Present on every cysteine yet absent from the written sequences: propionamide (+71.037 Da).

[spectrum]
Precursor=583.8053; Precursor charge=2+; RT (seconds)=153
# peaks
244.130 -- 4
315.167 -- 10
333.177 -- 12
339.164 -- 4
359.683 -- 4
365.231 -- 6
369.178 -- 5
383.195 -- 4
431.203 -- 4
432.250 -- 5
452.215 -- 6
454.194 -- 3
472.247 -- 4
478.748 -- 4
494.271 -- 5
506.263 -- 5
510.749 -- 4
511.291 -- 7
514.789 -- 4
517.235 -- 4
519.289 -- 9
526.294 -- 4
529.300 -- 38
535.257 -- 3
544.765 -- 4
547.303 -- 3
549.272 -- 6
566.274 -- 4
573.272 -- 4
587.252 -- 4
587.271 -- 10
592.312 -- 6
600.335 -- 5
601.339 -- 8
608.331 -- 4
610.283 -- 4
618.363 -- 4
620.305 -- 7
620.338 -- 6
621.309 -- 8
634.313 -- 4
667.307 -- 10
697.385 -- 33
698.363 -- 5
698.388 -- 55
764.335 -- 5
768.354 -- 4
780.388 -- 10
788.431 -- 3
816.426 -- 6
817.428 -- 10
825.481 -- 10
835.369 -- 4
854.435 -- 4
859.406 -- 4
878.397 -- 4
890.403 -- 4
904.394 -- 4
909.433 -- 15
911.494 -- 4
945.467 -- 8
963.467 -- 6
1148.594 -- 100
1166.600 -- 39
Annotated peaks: 315.167 [y3-H2O], 333.177 [y3], 383.195 [int PVEG], 432.250 [y4], 452.215 [b4-H2O], 510.749 [b10^2+], 511.291 [y5-H2O], 519.289 [y10^2+], 529.300 [y5], 549.272 [b5-H2O], 600.335 [y6], 620.305 [b6-H2O], 697.385 [y7], 816.426 [b8-H2O], 825.481 [y8], 945.467 [b9-H2O], 963.467 [b9], 1166.600 [prec]
Top candidate: EPDKPAPVEGK (confident)
Modifications: none | Chemical formula: C51H83N13O18 | Calculated mass: 1165.5979 Da | Explained intensity: 36% | Cleavages seen: 9 of 10 | Precursor neutral mass: 1165.596 Da | Stretches of unproven order: P2-D3

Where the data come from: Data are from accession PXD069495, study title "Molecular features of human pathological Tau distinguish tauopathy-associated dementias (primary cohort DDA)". Sample from Homo sapiens. Conditions of this sample: material: cerebral cortex; clinical group: chronic traumatic encephalopathy; extract: sarkosyl-insoluble fraction. The peptides come from proteins digested with trypsin. Which instrument? timsTOF Pro.